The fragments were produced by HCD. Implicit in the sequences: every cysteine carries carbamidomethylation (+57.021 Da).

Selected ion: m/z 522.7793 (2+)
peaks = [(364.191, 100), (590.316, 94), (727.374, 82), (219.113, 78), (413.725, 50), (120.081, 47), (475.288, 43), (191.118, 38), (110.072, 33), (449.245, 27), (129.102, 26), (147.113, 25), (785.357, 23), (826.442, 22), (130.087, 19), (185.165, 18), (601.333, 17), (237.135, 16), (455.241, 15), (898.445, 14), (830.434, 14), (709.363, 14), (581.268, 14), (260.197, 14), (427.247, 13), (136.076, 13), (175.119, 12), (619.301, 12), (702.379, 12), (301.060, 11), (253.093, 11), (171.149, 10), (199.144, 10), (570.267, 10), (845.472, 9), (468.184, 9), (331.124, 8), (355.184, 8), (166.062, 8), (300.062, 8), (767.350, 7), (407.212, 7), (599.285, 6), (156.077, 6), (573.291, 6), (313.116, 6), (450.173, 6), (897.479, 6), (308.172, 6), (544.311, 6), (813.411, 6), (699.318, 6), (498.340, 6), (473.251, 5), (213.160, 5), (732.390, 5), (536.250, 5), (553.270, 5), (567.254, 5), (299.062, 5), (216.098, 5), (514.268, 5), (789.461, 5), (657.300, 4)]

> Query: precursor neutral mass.
In daltons, 1043.544, from (m/z − 1.00728) × 2.

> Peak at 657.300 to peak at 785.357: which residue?
Observed 128.057, residue mass 128.059, matched to glutamine (Q).

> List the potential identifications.
FAVHN(+0.98)SQLK, secure

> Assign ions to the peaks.
147.113 (y1); 260.197 (y2); 475.288 (y4); 590.316 (y5); 727.374 (y6); 364.191 (y6^2); 826.442 (y7); 413.725 (y7^2); 897.479 (y8); 449.245 (y8^2); 219.113 (b2); 455.241 (b4); 570.267 (b5); 657.300 (b6); 785.357 (b7); 898.445 (b8); 129.102 (y1-H2O); 130.087 (y1-NH3); 573.291 (y5-NH3); 709.363 (y6-H2O); 355.184 (y6-H2O^2); 767.350 (b7-H2O); 191.118 (a2); 427.247 (a4); 514.268 (precursor-NH3^2); 216.098 (internal SQ); 237.135 (internal VH); 253.093 (internal HN(+0.98)); 308.172 (internal AVH); 313.116 (internal N(+0.98)SQ-H2O); 331.124 (internal N(+0.98)SQ); 468.184 (internal HN(+0.98)SQ); 110.072 (imm H); 120.081 (imm F)

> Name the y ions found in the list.
y1, y2, y4, y5, y6, y7 and y8.

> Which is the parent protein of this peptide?
Telomerase-binding protein EST1A (SMG6, Q86US8), residues 948 to 956.

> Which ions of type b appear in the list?
b2, b4, b5, b6, b7 and b8.